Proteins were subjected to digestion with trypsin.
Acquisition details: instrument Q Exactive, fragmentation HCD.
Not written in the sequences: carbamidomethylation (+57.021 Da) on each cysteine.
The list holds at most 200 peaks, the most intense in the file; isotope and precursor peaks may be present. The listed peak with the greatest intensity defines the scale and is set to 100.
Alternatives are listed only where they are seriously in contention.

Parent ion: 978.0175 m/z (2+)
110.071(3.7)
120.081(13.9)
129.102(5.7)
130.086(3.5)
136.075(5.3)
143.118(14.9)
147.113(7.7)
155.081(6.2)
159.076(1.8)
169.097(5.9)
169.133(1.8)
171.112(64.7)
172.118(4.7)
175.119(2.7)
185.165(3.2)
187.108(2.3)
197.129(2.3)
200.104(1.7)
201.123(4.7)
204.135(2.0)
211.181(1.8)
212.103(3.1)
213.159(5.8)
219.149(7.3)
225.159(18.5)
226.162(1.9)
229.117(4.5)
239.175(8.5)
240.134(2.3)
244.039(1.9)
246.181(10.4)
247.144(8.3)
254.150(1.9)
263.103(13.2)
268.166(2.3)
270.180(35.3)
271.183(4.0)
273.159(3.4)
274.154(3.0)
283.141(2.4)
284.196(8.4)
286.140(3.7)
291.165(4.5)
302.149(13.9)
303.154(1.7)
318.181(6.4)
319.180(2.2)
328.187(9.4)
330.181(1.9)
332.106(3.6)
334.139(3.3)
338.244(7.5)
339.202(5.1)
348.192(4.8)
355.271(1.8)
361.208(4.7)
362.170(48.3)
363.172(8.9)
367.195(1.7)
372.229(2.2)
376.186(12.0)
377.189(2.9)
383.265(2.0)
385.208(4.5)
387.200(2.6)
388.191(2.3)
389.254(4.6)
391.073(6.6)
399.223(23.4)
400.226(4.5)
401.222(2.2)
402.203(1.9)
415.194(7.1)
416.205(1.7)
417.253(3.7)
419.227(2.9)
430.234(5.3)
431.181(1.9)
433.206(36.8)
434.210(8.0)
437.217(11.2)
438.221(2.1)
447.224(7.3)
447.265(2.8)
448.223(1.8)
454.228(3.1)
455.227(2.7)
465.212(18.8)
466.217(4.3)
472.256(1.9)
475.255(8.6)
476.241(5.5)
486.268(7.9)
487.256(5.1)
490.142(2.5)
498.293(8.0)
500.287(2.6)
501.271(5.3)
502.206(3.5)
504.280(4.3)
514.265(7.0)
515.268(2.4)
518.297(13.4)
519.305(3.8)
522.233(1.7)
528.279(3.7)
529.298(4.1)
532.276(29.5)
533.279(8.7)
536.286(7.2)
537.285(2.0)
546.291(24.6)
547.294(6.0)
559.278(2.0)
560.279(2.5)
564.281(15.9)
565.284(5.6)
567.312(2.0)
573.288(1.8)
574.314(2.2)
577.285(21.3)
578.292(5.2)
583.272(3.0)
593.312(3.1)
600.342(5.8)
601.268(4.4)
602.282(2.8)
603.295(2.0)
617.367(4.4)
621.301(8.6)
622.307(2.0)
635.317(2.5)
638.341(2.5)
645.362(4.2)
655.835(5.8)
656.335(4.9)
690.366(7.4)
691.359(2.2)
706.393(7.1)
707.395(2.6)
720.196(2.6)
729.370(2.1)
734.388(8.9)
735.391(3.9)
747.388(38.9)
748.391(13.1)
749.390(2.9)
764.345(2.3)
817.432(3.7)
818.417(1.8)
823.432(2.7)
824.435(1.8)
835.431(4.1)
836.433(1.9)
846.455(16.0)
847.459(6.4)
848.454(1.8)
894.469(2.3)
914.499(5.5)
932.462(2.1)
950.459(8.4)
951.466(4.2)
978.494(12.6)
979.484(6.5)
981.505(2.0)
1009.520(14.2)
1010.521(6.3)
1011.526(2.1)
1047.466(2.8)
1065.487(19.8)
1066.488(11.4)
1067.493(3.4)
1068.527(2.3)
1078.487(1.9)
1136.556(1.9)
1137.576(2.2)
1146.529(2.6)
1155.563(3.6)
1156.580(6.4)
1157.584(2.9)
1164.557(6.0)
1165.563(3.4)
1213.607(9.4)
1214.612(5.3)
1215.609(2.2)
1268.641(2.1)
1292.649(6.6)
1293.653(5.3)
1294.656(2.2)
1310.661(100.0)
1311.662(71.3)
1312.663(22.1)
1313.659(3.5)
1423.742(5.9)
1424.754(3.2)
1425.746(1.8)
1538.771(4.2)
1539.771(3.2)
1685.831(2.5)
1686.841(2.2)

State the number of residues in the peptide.
Residues: 18.

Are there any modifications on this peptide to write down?
Nope.

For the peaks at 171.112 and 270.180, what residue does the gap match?
The residue matching the gap of 99.068 is valine (V), residue mass 99.068.

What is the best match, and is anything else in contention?
VAVFDIPGFYVGLTDDVK
Est. probability: 0.99

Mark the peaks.
y12 1310.661, y12 iso1 1311.662, b2 171.112, internal VFD 362.170, y7 747.388, internal AVFD 433.206, b3 270.180, b5 532.276, y12 iso2 1312.663, y5 577.285, internal PGFY 465.212, y8 846.455, internal PGFYV 564.281, a2 143.118, y9 1009.520, imm F 120.081, internal PGF 302.149, internal FD 263.103, y7 iso1 748.391, internal FDI 376.186, y2 246.181, y11 1213.607, internal VFD iso1 363.172, b5 iso1 533.279, internal VFDI 475.255, internal PGFYVG 621.301, internal VF 247.144, internal AVFD iso1 434.210, y1 147.113, y6 690.366, internal VF-CO 219.149, b5-H2O 514.265, y12-H2O 1292.649, y8 iso1 847.459, y10 1156.580, internal AVF 318.181, y9 iso1 1010.521, internal PG 155.081, y13 1423.742, y12^2+ 655.835, y1-H2O 129.102, internal PGFYV iso1 565.284, y12-H2O iso1 1293.653, y11 iso1 1214.612, imm Y 136.075, y5 iso1 578.292, y12^2+ iso1 656.335, b2 iso1 172.118, internal DI-CO 201.123, y3 361.208, a4 389.254, internal DI 229.117, a6 617.367, a5 504.280, internal PGFY iso1 466.217, b6 645.362, y14 1538.771, b3 iso1 271.183, b4 417.253, internal TDD 332.106, y12 iso3 1313.659, y1-NH3 130.086, y13 iso1 1424.754, y14 iso1 1539.771, y10 iso1 1157.584, y7 iso2 749.390, internal FDI iso1 377.189, y15 1685.831, b5-H2O iso1 515.268, internal IPG 268.166, y11 iso2 1215.609, y15 iso1 1686.841, y12-H2O iso2 1294.656, y7-H2O 729.370, y9 iso2 1011.526, internal PGFYVG iso1 622.307, y13 iso2 1425.746, internal PGF iso1 303.154

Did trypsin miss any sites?
No.

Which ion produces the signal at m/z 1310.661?
The ion observed at m/z 1310.661 is y12. It represents the last 12 residues (PGFYVGLTDDVK), charge 1+.